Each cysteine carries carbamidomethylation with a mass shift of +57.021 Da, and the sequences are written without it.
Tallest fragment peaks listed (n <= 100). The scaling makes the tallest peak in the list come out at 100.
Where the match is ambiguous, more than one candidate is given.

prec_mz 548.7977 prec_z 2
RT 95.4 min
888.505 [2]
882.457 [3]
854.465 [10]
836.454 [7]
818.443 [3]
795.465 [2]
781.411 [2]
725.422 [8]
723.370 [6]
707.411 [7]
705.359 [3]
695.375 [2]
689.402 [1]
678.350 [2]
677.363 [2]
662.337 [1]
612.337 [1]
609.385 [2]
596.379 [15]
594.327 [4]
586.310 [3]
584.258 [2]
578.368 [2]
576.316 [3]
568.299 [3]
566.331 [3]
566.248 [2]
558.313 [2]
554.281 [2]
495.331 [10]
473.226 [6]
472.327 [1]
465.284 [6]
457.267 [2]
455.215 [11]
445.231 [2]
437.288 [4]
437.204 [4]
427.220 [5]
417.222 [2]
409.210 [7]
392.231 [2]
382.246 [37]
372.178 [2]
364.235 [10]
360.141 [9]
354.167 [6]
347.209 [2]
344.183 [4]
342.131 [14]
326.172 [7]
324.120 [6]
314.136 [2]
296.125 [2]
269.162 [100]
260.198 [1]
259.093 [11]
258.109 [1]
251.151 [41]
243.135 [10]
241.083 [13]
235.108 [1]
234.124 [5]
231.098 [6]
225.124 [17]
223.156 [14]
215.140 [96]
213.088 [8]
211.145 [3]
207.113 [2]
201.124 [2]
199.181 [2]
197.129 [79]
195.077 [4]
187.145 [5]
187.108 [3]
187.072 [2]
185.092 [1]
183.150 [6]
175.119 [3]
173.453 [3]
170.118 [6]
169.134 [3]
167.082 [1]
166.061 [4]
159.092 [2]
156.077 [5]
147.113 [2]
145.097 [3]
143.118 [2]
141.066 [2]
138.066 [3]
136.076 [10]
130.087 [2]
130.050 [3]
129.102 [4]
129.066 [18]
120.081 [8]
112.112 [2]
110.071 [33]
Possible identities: {"EIEETILHL": "99%"}
Chemical formula: C49H81N11O17
Calculated mass: 1095.5812 Da
Error: -0.3 ppm
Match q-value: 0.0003
Protein match: MORN repeat protein (HMPREF0397_0588, D5RBK3)
Taxon: Fusobacterium nucleatum
Neutral mass: 1095.581 Da
Order not fixed by the main ion series: E1-I2, H8-L9
Labelled peaks: 269.16 y2, 215.14 a2, 251.15 y2-H2O, 382.25 y3, 110.07 H immonium, 225.12 b2-H2O, 596.38 y5, 342.13 internal EET-H2O, 241.08 internal EE-H2O, 259.09 internal EE, 854.47 y7, 243.14 b2, 495.33 y4, 364.24 y3-H2O, 360.14 internal EET, 213.09 internal ET-H2O, 725.42 y6, 836.45 y7-H2O, 707.41 y6-H2O, 473.23 internal IEET, 231.10 internal ET, 465.28 internal TILH, 354.17 b3-H2O, 344.18 a3, 578.37 y5-H2O, 372.18 b3, 584.26 b5-H2O, 457.27 internal ETIL

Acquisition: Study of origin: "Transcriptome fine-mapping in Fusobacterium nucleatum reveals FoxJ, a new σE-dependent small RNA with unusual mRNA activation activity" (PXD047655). Species: Fusobacterium nucleatum subsp. nucleatum ATCC 23726. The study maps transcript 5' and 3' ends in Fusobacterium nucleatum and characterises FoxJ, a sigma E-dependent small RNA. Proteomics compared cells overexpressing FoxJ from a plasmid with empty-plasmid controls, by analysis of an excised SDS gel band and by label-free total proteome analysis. The sample: strain: ATCC 23726; material: cells; genome: NZ_CP028109.1. The digestion used trypsin. Precursors were fragmented using HCD; instrument: Orbitrap Fusion.